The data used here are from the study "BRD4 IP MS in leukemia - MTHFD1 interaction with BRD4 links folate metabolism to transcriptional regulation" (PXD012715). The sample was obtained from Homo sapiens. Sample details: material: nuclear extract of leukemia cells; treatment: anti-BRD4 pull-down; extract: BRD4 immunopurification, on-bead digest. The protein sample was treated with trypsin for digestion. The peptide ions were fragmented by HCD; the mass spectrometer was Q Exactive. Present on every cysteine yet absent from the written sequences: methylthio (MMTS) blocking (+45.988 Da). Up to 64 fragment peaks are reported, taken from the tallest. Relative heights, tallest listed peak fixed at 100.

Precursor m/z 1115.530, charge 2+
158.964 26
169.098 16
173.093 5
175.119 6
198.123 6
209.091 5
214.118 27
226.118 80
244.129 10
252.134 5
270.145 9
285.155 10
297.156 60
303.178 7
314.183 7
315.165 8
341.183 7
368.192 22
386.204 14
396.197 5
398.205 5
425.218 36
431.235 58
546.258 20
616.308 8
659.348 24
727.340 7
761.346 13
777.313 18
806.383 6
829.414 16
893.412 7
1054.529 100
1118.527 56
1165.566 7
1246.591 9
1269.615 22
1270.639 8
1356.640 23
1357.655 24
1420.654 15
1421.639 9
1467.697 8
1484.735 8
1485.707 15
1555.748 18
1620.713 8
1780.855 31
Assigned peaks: 175.119 is y1 +R | 303.178 is y2 +Q | 431.235 is y3 +Q | 546.258 is y4 +D | 659.348 is y5 +L | 806.383 is y6 +M[Oxidation] | 893.412 is y7 +S | 1118.527 is y9 +PQ | 1246.591 is y10 +Q | 1420.654 is y12 +SS | 214.118 is b3 +AAA | 285.155 is b4 +A | 386.204 is b5 +T | 829.414 is y7-CH4SO | 1054.529 is y9-CH4SO | 1269.615 is y11-CH4SO | 1555.748 is y14-CH4SO | 1780.855 is y16-CH4SO | 368.192 is b5-H2O | 226.118 is internal AAT-H2O | 244.129 is internal AAT | 252.134 is internal ATP-H2O | 270.145 is internal ATP | 297.156 is internal PQA | 315.165 is internal AAAT | 341.183 is internal AATP | 398.205 is internal ATPQ | 425.218 is internal PQAQ
Likeliest peptide: AAAATPQAQSSQPQSM[Oxidation]LDQQR
Assignment confidence: almost certain, 99%
Elemental formula: C89H148N30O35S | Calculated monoisotopic mass: 2229.0444 Da | Backbone bonds with an ion: 13 of 20 | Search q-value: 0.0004 | Source protein: Bromodomain-containing protein 4 (BRD4, O60885) | Precursor neutral mass: 2229.045 Da | Cleavage: one end was not made by the enzyme | Order taken from the database: P6-Q9, P13-Q14